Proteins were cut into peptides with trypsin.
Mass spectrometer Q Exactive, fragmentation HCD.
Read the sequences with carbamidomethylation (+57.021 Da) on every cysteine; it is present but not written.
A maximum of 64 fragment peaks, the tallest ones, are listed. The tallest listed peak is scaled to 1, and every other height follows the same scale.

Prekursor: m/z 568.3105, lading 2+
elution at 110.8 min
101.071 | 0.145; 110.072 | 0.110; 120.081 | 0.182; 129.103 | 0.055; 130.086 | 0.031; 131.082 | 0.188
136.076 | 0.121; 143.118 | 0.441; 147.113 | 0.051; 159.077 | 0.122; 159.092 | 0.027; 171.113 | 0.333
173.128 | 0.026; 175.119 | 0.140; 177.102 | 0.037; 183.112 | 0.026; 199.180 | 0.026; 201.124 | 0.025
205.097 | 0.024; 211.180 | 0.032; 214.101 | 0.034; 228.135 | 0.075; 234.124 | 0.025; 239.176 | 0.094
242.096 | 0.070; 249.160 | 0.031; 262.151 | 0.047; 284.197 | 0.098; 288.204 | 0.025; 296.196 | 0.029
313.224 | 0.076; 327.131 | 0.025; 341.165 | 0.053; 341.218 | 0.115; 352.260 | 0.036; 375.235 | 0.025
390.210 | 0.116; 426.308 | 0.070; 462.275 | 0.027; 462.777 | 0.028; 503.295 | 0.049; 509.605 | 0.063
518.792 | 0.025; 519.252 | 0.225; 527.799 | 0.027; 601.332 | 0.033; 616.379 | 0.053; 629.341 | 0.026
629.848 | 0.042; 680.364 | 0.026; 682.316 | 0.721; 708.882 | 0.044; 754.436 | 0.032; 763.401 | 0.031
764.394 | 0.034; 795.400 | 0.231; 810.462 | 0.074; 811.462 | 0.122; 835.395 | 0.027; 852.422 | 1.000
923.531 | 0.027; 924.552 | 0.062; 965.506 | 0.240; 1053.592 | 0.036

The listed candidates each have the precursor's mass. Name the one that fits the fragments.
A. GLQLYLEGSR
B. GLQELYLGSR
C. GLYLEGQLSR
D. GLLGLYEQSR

D fits best.

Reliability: 99%
Fragment ions: 101.071 [imm(Q)], 136.076 [imm(Y)], 143.118 [a2], 171.113 [b2], 175.119 [y1], 262.151 [y2], 284.197 [b3], 313.224 [a4], 341.218 [b4], 390.210 [y3], 519.252 [y4], 682.316 [y5], 795.400 [y6], 835.395 [y7-NH3], 852.422 [y7], 965.506 [y8]